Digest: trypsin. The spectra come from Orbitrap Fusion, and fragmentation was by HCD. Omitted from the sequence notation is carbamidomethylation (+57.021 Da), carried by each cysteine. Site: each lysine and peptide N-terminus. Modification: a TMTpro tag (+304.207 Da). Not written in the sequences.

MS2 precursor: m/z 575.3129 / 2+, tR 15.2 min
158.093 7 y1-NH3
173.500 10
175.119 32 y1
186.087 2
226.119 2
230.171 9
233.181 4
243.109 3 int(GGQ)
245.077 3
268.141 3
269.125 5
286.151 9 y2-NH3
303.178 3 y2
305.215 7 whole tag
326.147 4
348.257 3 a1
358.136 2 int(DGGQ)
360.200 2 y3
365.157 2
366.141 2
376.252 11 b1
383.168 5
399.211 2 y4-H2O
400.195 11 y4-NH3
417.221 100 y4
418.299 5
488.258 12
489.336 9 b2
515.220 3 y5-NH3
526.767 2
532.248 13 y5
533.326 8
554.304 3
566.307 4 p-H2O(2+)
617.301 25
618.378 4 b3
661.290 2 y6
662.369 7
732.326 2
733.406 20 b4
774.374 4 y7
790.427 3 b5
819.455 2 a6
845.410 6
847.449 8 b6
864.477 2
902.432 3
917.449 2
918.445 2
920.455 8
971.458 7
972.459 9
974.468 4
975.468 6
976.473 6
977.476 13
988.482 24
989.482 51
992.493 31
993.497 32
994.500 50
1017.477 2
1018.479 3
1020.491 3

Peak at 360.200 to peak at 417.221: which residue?
Spacing 57.021 -> glycine (G), residue mass 57.021.

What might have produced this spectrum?
ALEDGGQR
Posterior probability: 0.99
Alternative assignments: nothing close
Another precursor seems to contribute: IDEANQR/2 at m/z 575.31, with 488.258 y4 | 533.326 b2 | 617.301 y5 | 662.369 b3 | 732.326 y6